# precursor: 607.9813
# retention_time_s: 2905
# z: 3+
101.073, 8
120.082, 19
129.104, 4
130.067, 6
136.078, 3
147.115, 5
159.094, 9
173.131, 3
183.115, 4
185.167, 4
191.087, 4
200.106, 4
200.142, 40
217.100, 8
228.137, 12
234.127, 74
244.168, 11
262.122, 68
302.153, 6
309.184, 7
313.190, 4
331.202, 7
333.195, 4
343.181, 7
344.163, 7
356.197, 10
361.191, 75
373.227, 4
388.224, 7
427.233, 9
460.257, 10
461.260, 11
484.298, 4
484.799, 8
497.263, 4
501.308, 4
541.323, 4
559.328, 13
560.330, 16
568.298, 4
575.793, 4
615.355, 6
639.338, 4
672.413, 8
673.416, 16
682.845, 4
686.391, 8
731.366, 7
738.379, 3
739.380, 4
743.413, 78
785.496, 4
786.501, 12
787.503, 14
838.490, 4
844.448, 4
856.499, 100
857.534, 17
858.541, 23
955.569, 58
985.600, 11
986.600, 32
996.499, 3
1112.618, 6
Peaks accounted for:
497.26  y4
568.30  y5 +A
731.37  y6 +Y
844.45  y7 +L
639.34  y11++
682.85  y12++ +S
739.38  y13++ +I
343.18  y3-NH3
101.07  Imm-Q
120.08  Imm-F
136.08  Imm-Y
159.09  Imm-W
Match: WGTISGQTFLYAHANR
Est. probability: 0.75
Neutral mass: 1820.922 Da

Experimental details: The sample: material: bacterial cells; medium: meat simulation medium; time: exponential growth phase. Protease for the digest: trypsin. Precursors were fragmented using HCD; instrument: Q Exactive HF-X.